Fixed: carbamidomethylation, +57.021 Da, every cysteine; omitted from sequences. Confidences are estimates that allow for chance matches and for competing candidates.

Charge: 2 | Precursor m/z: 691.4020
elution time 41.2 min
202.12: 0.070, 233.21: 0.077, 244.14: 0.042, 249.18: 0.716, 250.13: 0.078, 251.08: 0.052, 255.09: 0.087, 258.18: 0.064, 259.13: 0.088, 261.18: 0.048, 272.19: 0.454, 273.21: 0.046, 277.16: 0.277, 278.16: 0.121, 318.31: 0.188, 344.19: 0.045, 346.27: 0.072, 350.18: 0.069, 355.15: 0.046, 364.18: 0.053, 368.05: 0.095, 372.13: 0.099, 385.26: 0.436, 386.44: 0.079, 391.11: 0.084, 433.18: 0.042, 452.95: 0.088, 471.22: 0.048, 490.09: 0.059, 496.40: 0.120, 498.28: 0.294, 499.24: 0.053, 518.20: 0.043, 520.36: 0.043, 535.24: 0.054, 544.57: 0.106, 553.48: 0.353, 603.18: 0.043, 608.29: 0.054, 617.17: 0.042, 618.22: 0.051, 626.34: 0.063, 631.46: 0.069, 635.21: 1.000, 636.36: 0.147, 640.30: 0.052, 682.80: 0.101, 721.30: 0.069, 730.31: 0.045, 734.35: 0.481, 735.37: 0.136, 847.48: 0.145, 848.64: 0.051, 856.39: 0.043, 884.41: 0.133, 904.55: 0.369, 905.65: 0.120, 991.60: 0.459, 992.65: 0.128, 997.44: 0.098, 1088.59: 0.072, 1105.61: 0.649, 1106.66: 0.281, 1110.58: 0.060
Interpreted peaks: [(635.21, "y5"), (249.18, "a2"), (1105.61, "y10"), (734.35, "y6"), (991.60, "y9"), (272.19, "y2"), (385.26, "y3"), (904.55, "y8"), (553.48, "y10(2+)"), (498.28, "y4"), (1106.66, "y10 M+1"), (277.16, "b2"), (636.36, "y5 M+1"), (847.48, "y7"), (735.37, "y6 M+1"), (884.41, "b8"), (992.65, "y9 M+1"), (496.40, "y9(2+)"), (905.65, "y8 M+1"), (997.44, "b9"), (259.13, "b2-18"), (452.95, "y8(2+)"), (255.09, "y2-17"), (391.11, "b3"), (386.44, "y3 M+1"), (1088.59, "y10-17"), (1110.58, "b10"), (535.24, "b5"), (499.24, "y4 M+1"), (848.64, "y7 M+1"), (730.31, "b7-17"), (518.20, "b5-17"), (856.39, "a8")]
Shortlist: {"LYNSGLVHILPR": "99%"}
Modifications: none
Chemical formula: C64H104N18O16
Calculated mass: 1380.7878 Da
Error: +1.2 ppm
Intensity explained: 78%
Bond coverage: 9 of 11
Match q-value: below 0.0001
Protein match: Acetolactate synthase large subunit (ilvB, P37251)
Location: 51-62
Protein's organism: Bacillus subtilis
Precursor neutral mass: 1380.789 Da
Stretches of unproven order: L1-Y2, P11-R12

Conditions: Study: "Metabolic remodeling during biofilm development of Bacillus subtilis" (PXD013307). Organism of origin: Bacillus subtilis subsp. subtilis NCIB 3610 = ATCC 6051 = DSM 10. The peptides come from proteins digested with trypsin. Fragmentation = HCD. Expect fragment mass errors of up to 0.5 m/z.